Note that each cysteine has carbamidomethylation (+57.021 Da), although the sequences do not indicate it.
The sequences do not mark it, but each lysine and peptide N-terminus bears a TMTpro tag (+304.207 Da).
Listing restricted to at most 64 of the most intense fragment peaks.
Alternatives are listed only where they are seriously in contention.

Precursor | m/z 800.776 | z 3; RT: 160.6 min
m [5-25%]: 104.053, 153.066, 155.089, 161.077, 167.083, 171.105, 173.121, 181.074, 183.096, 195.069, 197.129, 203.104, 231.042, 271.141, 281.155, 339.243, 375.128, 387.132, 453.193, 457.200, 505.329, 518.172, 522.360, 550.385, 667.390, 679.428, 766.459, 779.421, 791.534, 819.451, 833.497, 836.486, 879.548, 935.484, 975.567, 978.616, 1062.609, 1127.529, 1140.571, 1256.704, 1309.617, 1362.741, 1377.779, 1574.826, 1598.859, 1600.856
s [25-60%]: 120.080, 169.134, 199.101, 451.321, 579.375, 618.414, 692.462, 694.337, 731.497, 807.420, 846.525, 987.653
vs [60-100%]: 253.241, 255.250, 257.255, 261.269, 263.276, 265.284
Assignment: EEMLQMQDIVLSEVK
Probability correct: 90%
Modifications: only the fixed ones; Chemical formula: C92[13C]14H180N20[15N]4O33S2; Monoisotopic mass: 2399.2937 Da; Protein: DNA polymerase (Polb, G3HHH7); Protein positions: 153-167; Order not shown by the fragments: E1-M3, M6-D8
Fragment annotation:
  104.053 immonium M
  451.321 y1
  550.385 y2
  679.428 y3
  694.337 b3
  766.459 y4
  807.420 b4
  879.548 y5
  935.484 b5
  978.616 y6
  1309.617 b8
Probable second peptide in the scan: SILIDESTQATEPECMVPVVLGAK [z=4] - b2 505.329, y2 522.360, y3 579.375, b3 618.414, y4 692.462, b4 731.497, y5 791.534, b5 846.525, b6 975.567, y7 987.653, b10 1362.741

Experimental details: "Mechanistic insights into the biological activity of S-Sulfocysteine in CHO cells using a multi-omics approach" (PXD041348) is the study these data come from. Sample: Cricetulus griseus. Conditions of this sample: run type: fraction series; strain: CHO-K1 GS; material: cells; extract: tryptic peptides, high pH reversed-phase fraction; fraction: fraction 3. Cleaved with trypsin. The mass spectrometer was timsTOF Pro.